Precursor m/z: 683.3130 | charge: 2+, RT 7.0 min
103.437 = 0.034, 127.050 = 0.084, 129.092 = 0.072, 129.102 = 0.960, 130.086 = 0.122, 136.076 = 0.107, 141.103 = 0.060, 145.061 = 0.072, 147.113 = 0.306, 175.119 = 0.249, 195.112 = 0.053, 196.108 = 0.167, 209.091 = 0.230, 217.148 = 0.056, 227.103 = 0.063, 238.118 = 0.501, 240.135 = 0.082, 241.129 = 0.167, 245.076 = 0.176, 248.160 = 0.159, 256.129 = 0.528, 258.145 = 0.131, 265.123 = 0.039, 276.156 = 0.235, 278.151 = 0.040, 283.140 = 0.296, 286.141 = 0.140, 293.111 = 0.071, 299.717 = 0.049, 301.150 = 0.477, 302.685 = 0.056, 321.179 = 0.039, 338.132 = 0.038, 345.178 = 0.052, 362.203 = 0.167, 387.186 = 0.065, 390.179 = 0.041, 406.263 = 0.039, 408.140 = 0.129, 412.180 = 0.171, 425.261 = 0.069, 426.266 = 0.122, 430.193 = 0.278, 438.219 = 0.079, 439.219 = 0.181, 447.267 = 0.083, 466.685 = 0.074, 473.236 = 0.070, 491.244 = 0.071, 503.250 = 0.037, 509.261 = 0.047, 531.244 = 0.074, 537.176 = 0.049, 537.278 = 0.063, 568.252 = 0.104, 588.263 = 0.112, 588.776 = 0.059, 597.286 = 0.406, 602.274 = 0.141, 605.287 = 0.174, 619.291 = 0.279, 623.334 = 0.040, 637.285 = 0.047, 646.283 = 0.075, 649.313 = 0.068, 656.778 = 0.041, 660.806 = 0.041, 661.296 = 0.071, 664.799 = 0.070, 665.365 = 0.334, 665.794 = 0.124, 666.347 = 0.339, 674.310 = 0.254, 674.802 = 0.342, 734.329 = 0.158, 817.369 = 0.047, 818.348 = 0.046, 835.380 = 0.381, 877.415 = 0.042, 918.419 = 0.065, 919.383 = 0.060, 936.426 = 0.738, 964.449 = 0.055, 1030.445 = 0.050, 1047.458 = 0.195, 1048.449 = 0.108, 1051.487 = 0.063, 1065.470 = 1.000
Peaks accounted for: y9 1065.470, y1-H2O 129.102, y8 936.426, b2 301.150, y10++ 597.286, y7 835.380, prec-NH3++ 674.802, y1 147.113, b2-H2O 283.140, b3 430.193, prec-H2O++ 674.310, y9-H2O 1047.458, y5 605.287, b3-H2O 412.180, y3 362.203, y2 248.160, y6 734.329, int(KE) 258.145, y1-NH3 130.086, y5-NH3 588.263, y9-NH3 1048.449, int(KE-H2O) 240.135, b4 531.244, a1 145.061, y4 491.244, y4-H2O 473.236, y8-H2O 918.419, y10-NH3++ 588.776, y3-NH3 345.178, y7-H2O 817.369, y7-NH3 818.348
Rank 1: (+57.02)-DKETTENENTK
Est. probability: 90%
Elemental formula: C53H88N16O26 | Precursor error: +4.3 ppm | Backbone bonds with an ion: 10 of 10 | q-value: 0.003 | Source protein: Secretogranin-1 (CHGB, P05060) | Species: Homo sapiens | Precursor neutral mass: 1364.611 Da

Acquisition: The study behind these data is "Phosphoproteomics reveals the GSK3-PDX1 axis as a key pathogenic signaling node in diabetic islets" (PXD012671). Species in the dataset: Homo sapiens and Mus musculus. Experimental condition: material: pancreatic islets. Protein cleavage by trypsin. For these measurements the instrument was Q Exactive and fragmentation was done by HCD.